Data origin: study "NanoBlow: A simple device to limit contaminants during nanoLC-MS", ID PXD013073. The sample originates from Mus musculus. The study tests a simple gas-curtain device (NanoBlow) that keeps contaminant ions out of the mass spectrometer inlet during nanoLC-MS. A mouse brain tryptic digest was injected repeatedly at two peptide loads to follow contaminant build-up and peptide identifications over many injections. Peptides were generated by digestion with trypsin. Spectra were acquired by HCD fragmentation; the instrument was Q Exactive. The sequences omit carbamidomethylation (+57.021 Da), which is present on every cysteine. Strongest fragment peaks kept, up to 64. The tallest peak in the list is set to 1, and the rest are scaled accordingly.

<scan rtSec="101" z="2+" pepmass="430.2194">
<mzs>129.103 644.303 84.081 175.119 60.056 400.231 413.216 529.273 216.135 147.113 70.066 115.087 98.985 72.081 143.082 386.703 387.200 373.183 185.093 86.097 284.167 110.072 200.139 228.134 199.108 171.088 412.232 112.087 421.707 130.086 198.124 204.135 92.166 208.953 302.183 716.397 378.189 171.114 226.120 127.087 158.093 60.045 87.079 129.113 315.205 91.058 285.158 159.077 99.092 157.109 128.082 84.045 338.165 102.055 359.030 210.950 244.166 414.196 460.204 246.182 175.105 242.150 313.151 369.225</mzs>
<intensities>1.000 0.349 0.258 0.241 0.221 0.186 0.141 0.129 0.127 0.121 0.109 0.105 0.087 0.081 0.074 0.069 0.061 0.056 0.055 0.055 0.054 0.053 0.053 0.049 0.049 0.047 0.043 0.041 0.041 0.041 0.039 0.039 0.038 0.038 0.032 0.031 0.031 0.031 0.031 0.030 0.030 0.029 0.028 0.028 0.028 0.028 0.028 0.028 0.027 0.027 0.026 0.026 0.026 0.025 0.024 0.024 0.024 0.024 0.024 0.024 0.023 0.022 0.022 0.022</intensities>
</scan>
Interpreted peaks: 644.303 = y5 | 84.081 = immonium K-NH3 | 175.119 = y1 | 400.231 = y3 | 529.273 = y4 | 216.135 = b2 | 70.066 = immonium P | 386.703 = y6^2 | 199.108 = b2-NH3 | 112.087 = immonium R-NH3 | 421.707 = p-NH3^2 | 198.124 = b2-H2O | 378.189 = y6-NH3^2 | 158.093 = y1-NH3 | 60.045 = a1 | 129.113 = immonium R | 157.109 = y1-H2O | 84.045 = immonium E-H2O | 102.055 = immonium E | 460.204 = b4 | 313.151 = b3-H2O
Possible peptides:
#1 SKDEPQR (confidence 0.99)
Modifications: none
Chemical formula: C34H58N12O14
Theoretical neutral mass: 858.4195 Da
Mass error: +5.5 ppm
Bonds covered: 5 of 6
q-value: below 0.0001
Taxon: Mus musculus
Observed mass: 858.424 Da
Residues the ladder does not order: P5-Q6